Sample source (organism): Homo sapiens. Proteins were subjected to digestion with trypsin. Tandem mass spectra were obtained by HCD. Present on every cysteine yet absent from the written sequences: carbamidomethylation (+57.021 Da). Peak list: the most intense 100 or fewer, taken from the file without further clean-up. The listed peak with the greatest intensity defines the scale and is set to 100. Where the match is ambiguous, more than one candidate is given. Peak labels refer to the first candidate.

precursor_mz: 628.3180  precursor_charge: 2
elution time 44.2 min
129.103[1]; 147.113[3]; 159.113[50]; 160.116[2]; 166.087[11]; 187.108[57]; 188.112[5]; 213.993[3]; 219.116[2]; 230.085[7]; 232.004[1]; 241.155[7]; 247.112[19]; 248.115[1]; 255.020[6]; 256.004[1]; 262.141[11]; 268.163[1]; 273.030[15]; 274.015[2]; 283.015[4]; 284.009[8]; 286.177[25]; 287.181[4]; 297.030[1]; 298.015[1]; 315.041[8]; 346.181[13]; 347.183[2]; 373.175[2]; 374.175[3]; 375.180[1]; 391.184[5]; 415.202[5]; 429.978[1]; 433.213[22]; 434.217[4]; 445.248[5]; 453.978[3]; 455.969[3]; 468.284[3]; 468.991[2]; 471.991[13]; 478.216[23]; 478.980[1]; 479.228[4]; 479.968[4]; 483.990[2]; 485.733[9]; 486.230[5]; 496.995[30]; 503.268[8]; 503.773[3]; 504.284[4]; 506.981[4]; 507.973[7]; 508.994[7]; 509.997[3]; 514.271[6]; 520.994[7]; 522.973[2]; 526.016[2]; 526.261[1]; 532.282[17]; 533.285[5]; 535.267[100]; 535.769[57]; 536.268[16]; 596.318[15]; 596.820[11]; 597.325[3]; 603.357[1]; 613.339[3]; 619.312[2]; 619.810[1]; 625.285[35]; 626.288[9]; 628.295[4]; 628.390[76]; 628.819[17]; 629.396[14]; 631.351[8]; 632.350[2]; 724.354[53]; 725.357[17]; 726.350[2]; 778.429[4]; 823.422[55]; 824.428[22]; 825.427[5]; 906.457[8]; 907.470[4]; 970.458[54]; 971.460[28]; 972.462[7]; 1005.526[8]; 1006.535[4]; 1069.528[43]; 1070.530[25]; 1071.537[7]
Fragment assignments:
535.267  y9++
535.769  y9++ isotope
187.108  b2
823.422  y7
970.458  y8
724.354  y6
159.113  a2
1069.528  y9
625.285  y5
971.460  y8 isotope
1070.530  y9 isotope
286.177  b3
478.216  y4
824.428  y7 isotope
433.213  b4
247.112  int. VM(ox)
725.357  y6 isotope
532.282  b5
536.268  y9++ 2nd isotope
596.318  parent-CH4SO++
346.181  int. VVM(ox)
262.141  y2
596.820  parent-CH4SO++ isotope
485.733  y8++
626.288  y5 isotope
1005.526  y9-CH4SO
906.457  y8-CH4SO
503.268  y9-CH4SO++
631.351  b6
1071.537  y9 2nd isotope
972.462  y8 2nd isotope
514.271  b5-H2O
391.184  y3
533.285  b5 isotope
415.202  b4-H2O
445.248  int. VVM(ox)V
486.230  y8++ isotope
188.112  b2 isotope
825.427  y7 2nd isotope
504.284  a5
434.217  b4 isotope
287.181  b3 isotope
1006.535  y9-CH4SO isotope
503.773  y9-CH4SO++ isotope
597.325  parent-CH4SO++ 2nd isotope
147.113  y1
613.339  b6-H2O
468.284  b5-CH4SO
632.350  b6 isotope
619.312  parent-H2O++
219.116  int. VM(ox)-CO
160.116  a2 isotope
373.175  y3-H2O
347.183  int. VVM(ox) isotope
129.103  y1-H2O
619.810  parent-H2O++ isotope
248.115  int. VM(ox) isotope
526.261  y9-H2O++
268.163  b3-H2O
603.357  a6
Candidates:
* SVVM(ox)VVFSEDK (prob. 99%)
Modifications: oxidation on M4; Molecular formula: C55H90N12O19S; Calculated monoisotopic mass: 1254.6166 Da; Intensity explained: 76%; Bond coverage: 9 of 10; From protein: Grainyhead-like protein 2 homolog (GRHL2, Q6ISB3); Position in protein: 298-308; Species: Homo sapiens; Order not fixed by the main ion series: S1-V2